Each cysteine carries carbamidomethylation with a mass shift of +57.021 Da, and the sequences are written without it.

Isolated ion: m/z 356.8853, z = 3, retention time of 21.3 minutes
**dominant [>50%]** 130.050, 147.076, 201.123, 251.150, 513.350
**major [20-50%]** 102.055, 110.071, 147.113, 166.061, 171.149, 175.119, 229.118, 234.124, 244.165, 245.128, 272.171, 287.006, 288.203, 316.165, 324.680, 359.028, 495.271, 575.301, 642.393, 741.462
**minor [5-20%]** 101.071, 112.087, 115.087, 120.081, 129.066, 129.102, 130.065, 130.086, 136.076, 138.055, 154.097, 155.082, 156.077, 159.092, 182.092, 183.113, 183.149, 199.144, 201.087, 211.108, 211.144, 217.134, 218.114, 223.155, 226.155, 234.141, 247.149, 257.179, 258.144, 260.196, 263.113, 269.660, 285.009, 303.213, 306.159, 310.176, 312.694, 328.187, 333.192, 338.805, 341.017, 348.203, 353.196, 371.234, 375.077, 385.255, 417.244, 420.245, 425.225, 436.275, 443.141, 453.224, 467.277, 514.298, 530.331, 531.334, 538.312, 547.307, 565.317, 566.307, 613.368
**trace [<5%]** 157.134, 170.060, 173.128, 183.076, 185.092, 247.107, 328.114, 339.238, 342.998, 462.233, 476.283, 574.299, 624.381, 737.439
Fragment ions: 147.113 = y1 +K, 303.213 = y2 +R, 513.350 = y4 +PL, 257.179 = y4++, 642.393 = y5 +E, 741.462 = y6 +V, 371.234 = y6++, 229.118 = b2 +VE, 328.187 = b3 +V, 129.102 = y1-H2O, 130.086 = y1-NH3, 624.381 = y5-H2O, 312.694 = y5-H2O++, 476.283 = y8-H2O++, 211.108 = b2-H2O, 310.176 = b3-H2O, 201.123 = a2, 102.055 = immonium E, 112.087 = immonium R-NH3
Peptide: VEVVEPLRK (99%)
Modifications: none | Monoisotopic mass: 1067.6339 Da | Intensity explained: 25% | Cleavages seen: 6 of 8 | Source protein: Conserved protein (Rv3169, O53319) | Position in protein: 95-103 | Species: Mycobacterium tuberculosis | Measured neutral mass: 1067.634 Da | Residues the ladder does not order: V1-E2, P6-L7

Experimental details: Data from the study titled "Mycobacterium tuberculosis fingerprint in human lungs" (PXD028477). Species listed for the study: Homo sapiens and Mycobacterium tuberculosis H37Rv. Sample details: material: exhaled breath condensate; extract: total protein, trypsin digest. The protease used was trypsin. Instrument for these spectra: Q Exactive HF-X.